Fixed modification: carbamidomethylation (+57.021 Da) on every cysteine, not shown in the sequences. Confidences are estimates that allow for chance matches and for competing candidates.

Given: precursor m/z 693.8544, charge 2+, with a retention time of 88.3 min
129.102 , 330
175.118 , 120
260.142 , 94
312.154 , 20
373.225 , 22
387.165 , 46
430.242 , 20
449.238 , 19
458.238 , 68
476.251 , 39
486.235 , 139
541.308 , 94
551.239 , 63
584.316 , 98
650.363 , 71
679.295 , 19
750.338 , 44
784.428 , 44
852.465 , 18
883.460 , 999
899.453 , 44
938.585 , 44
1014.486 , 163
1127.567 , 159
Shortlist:
  MKLN[+0.9840]DLSPAPGSR | firm
Mods: deamidation on N4
Chemical formula: C58H99N17O20S
Share of listed intensity explained: 27%
Protein match: Large ribosomal subunit protein uL15 (rplO, Q88QL6)
Order taken from the database: M1-K2, L6-S7, P8-S12
Peak assignments:
175.118,y1
260.142,b2
373.225,b3
584.316,y6
784.428,y8
899.453,y9
1014.486,y10
1127.567,y11

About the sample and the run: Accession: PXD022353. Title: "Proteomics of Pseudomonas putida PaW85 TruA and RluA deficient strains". organism=Pseudomonas putida KT2440. Conditions of this sample: strain: PaW85 (KT2440 isogenic); material: whole cells; genotype: rluA deletion; medium: M9 glucose + casamino acids; time: mid-log phase. The protease used was trypsin. Which instrument? LTQ Orbitrap XL.